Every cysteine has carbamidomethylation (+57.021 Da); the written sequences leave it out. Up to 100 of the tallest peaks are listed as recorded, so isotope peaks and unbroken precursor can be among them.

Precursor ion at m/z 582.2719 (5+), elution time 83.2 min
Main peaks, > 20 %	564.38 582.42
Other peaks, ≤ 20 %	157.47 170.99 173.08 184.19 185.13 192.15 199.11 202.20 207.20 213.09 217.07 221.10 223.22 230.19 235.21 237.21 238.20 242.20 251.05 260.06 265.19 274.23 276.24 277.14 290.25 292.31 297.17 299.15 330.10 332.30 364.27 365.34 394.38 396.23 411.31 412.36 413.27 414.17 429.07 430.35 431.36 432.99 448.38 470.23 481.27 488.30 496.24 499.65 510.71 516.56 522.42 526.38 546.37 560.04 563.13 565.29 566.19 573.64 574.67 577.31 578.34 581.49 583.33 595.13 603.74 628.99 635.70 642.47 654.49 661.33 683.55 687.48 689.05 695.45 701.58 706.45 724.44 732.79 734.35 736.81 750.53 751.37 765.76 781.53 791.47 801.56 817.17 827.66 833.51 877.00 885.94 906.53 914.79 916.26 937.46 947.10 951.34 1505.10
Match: YTFSNPDEALHAVEQGEIDHQDHVR - near certain, 99%
Chemical formula: C125H183N37O44; Calculated monoisotopic mass: 2906.3220 Da; Explained intensity: 16%; Backbone bonds with an ion: 10 of 24; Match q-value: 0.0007; Protein's organism: Deinococcus radiodurans
Ion assignments: a2 (237.21) | b2 (265.19) | y2 (274.23) | y6 2+ (396.23) | y3 (411.31) | b4-H2O (481.27) | y4 (526.38) | y5 (654.49) | y20 3+ (765.76) | y13 2+ (781.53) | y6 (791.47) | y14 2+ (817.17) | y7 (906.53) | b8-NH3 (937.46)

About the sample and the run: The sample was digested using trypsin. Fragmentation = HCD. Expect fragment mass errors of up to 0.5 m/z.